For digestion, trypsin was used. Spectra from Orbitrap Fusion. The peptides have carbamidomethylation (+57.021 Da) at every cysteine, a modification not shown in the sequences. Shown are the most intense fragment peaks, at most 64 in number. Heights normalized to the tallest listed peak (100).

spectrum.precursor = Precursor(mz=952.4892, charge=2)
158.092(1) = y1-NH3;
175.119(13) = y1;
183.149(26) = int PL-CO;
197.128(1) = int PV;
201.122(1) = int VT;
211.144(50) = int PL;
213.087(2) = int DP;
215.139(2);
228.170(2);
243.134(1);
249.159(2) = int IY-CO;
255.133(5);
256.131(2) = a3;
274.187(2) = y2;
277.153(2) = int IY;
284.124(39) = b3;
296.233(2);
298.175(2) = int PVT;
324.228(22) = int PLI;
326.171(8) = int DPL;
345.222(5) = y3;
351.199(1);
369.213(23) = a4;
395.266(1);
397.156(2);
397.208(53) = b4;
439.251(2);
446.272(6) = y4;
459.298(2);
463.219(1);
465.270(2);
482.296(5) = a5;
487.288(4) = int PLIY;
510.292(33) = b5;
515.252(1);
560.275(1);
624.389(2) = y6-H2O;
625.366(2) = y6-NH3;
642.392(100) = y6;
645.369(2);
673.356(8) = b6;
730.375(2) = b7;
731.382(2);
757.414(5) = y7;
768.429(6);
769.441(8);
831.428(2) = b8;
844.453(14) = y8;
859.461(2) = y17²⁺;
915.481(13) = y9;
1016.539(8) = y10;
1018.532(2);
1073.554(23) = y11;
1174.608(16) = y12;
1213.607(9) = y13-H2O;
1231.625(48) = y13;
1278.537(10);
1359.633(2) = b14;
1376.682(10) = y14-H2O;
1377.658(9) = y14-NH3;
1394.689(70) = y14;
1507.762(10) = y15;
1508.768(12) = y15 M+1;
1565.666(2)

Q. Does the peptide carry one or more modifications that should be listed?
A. None.

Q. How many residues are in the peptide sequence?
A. Peptide length = 19 residues.

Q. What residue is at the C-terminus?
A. Arginine, written R.

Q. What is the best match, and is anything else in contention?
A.
1. ADPLIYGTGTASDPVTAVR	99%

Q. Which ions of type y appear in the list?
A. y1, y2, y3, y4, y6, y7, y8, y9, y10, y11, y12, y13, y14, y15 and y17.

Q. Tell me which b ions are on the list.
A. b3, b4, b5, b6, b7, b8 and b14.

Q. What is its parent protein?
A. tRNA-dihydrouridine(20/20a) synthase (dusA, Q5LQV9, Ruegeria pomeroyi), residues 248 to 266.